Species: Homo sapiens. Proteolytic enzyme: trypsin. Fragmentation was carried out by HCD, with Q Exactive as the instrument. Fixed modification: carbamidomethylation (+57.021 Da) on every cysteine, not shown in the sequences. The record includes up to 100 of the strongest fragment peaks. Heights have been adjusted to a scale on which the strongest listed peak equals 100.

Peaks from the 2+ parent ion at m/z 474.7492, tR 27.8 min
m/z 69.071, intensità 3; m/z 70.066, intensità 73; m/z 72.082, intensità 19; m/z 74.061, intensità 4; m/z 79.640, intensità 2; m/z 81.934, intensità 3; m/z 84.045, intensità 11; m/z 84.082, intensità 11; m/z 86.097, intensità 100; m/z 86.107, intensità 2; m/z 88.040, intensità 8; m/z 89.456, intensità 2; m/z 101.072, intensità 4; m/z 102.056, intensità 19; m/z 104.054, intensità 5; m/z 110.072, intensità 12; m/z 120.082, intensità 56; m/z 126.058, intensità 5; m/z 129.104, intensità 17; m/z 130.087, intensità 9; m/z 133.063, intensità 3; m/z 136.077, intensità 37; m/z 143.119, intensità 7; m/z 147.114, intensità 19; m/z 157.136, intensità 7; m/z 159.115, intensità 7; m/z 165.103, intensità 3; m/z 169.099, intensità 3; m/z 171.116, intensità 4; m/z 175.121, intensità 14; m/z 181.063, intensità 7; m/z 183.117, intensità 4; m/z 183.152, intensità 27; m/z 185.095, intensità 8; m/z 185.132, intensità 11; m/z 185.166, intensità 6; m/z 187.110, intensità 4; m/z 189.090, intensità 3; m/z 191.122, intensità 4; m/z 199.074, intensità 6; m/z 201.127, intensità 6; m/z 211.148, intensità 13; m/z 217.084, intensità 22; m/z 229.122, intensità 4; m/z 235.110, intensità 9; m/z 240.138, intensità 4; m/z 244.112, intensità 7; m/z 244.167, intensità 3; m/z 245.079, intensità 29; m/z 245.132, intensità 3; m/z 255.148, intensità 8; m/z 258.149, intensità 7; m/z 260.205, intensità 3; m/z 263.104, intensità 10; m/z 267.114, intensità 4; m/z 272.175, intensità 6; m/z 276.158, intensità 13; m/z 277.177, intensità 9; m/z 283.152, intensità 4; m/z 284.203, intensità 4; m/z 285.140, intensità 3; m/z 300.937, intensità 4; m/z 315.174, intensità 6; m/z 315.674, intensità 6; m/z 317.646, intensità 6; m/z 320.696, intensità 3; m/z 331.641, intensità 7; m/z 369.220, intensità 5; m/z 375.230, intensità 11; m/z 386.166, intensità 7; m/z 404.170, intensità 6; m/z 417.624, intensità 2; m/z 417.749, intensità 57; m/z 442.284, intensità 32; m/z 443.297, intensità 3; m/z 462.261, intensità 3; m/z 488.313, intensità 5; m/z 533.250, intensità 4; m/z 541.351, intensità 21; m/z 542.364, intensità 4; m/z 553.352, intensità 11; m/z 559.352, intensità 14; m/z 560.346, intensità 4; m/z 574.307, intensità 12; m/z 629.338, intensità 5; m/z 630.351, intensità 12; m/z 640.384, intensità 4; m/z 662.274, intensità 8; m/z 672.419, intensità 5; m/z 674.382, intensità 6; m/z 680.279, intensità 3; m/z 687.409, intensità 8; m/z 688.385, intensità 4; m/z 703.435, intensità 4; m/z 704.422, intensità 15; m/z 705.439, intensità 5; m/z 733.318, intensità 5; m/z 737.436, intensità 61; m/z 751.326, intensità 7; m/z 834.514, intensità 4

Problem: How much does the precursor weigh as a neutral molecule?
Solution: By the relation M = (m/z − 1.00728) × 2, M is 947.484 Da.

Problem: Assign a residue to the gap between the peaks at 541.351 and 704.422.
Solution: The two peaks differ by 163.071; this matches tyrosine (Y), residue mass 163.063.

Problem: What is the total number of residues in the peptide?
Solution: Peptide length = 8 residues.

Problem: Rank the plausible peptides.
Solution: DEYVGLPR
Confidence: high
Alternatives: n/a

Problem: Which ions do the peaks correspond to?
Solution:
* 70.066 = imm(P)
* 72.082 = imm(V)
* 84.045 = imm(E-18)
* 86.097 = imm(L/I)
* 88.040 = a1
* 102.056 = imm(E)
* 136.077 = imm(Y)
* 175.121 = y1
* 217.084 = a2
* 245.079 = b2
* 255.148 = y2-17
* 272.175 = y2
* 442.284 = y4
* 541.351 = y5
* 704.422 = y6
Further peaks fit a co-eluting peptide: EHHFEAIALVEK [z=3] - y1 147.114, b2 267.114, y2 276.158, y3 375.230, b3 404.170, y4 488.313, y5 559.352, b6 751.326